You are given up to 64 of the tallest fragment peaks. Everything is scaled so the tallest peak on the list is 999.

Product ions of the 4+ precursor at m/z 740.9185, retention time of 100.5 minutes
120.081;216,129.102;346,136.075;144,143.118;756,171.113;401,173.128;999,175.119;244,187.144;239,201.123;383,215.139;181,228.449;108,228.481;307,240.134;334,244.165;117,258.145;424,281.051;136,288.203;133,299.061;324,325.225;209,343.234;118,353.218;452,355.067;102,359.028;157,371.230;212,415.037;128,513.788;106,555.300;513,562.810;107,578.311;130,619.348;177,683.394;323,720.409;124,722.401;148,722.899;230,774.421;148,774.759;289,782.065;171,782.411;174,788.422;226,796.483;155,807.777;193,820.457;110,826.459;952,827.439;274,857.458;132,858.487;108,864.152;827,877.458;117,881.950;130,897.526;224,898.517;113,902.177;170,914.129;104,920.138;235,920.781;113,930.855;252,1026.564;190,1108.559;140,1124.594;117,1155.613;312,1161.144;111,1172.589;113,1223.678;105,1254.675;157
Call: GLSIIGVQQIDRVVEVVEETIKGHSVR [0.99]
Modified residues: none
Precursor error: -0.2 ppm
Matched intensity: 62%
Bonds covered: 13 of 26
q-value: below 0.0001
From protein: Threonylcarbamoyladenosine tRNA methylthiotransferase (CDKAL1, Q5VV42)
Residues: 151-177
Stretches of unproven order: G1-L2, G6-V7, Q8-V16, G23-V26
Marked peaks:
143.118: a2+
171.113: b2+
173.128: LS-CO internal
175.119: y1+
187.144: TI-CO internal
201.123: LS internal
215.139: TI internal
240.134: b3-H2O+
258.145: b3+
343.234: a4+
353.218: b4-H2O+
371.230: b4+
513.788: y9++
555.300: y5+
578.311: y10++
683.394: y6+
774.421: y20+++
774.759: y20+++ 13C
796.483: y7+
826.459: y22+++
864.152: y23+++
897.526: y8+
930.855: y25+++
1026.564: y9+
1155.613: y10+
1161.144: y20++
1223.678: b23-NH3++
1254.675: y11+

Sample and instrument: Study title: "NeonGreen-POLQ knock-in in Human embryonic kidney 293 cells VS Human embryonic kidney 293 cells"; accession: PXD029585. Species of origin: Homo sapiens. Sample details: strain: HEK-293T; material: nuclear extract; extract: mNeonGreen-Trap immunoprecipitation. The sample was digested using trypsin. Instrument and fragmentation method: Orbitrap Exploris 480, HCD.